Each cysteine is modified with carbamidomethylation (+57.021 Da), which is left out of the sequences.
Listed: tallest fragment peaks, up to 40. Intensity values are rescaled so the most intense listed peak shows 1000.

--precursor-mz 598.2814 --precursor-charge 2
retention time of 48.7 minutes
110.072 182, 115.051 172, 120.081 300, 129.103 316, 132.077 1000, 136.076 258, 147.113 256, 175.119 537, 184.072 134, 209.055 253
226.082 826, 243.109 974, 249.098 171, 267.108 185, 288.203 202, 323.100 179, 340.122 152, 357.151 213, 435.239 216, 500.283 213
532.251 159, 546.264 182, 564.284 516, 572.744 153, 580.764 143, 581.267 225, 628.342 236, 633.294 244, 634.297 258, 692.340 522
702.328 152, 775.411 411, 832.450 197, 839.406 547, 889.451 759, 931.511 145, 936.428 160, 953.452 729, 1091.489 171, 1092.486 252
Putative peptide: NQNFQEM(ox)LR [very strong, 99%]
Precursor mass error: +2.6 ppm; Matched intensity: 59%; Bonds covered: 7 of 8; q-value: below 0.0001; Protein's organism: Homo sapiens; Order not fixed by the main ion series: N1-Q2
Interpreted peaks: b2 = 243.109, b2-NH3 = 226.082, y7-CH4SO = 889.451, y7 = 953.452, y6 = 839.406, y1 = 175.119, y5 = 692.340, y4 = 564.284, y6-CH4SO = 775.411, immonium F = 120.081, y5-CH4SO = 628.342, y3 = 435.239, b3 = 357.151, y4-CH4SO = 500.283, y2 = 288.203, y7-NH3 = 936.428, y8-H2O(2+) = 532.251, b3-NH3 = 340.122

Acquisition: The sample analysed here came from Homo sapiens. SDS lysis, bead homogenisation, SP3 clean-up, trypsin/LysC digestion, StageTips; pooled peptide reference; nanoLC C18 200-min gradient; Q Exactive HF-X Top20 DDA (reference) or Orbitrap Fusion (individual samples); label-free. Experimental condition: run type: pooled QC; method: Q Exactive HF-X, label-free data-dependent acquisition, unfractionated. Proteolysis: trypsin. Ion dissociation was performed by HCD.